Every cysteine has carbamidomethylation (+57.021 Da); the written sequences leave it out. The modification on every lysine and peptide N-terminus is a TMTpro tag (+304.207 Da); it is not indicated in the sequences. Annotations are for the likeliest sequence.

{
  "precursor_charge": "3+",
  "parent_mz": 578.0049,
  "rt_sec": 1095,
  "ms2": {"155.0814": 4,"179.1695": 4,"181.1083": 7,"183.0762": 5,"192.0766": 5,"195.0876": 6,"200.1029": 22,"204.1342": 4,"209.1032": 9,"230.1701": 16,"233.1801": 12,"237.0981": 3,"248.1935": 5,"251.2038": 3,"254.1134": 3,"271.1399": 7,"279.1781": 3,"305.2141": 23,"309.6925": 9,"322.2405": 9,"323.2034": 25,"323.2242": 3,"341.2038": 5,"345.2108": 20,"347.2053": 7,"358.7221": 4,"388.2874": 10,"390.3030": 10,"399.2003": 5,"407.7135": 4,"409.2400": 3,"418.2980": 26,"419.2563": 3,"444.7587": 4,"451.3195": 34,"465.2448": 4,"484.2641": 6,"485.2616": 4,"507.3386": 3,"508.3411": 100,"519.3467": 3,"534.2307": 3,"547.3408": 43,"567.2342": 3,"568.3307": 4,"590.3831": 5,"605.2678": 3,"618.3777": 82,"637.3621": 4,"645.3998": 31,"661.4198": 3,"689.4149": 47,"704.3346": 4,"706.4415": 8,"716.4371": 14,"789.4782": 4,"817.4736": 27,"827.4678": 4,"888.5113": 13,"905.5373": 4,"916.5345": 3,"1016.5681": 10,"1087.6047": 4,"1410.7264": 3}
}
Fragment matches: internal AH-CO at 181.1083, internal HG at 195.0876, internal AQ at 200.1029, internal AH at 209.1032, internal AAQ at 271.1399, intact tag at 305.2141, y3++ at 323.2034, y4++ at 358.7221, a1 at 390.3030, internal AQAQ at 399.2003, b1 at 418.2980, y1 at 451.3195, y2 at 508.3411, a2 at 519.3467, b2 at 547.3408, a3 at 590.3831, b3 at 618.3777, y3 at 645.3998, a4 at 661.4198, b4 at 689.4149, y4 at 716.4371, a5 at 789.4782, b5 at 817.4736, y5-NH3 at 827.4678, b6 at 888.5113, b7 at 1016.5681, b8 at 1087.6047
Best candidate: LEAAQAQAHGK
Confidence: 0.99
Modifications: only the fixed ones
Chemical formula: C63[13C]14H128N18[15N]4O22
Monoisotopic mass: 1730.9925 Da
Mass error: +0.2 ppm
Intensity explained: 74%
Cleavages seen: 10 of 10
Measured neutral mass: 1730.993 Da

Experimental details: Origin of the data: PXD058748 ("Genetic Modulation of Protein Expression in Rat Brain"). Sample organism: Rattus norvegicus. Digestion: trypsin. Instrument: Orbitrap Fusion; fragmentation: HCD.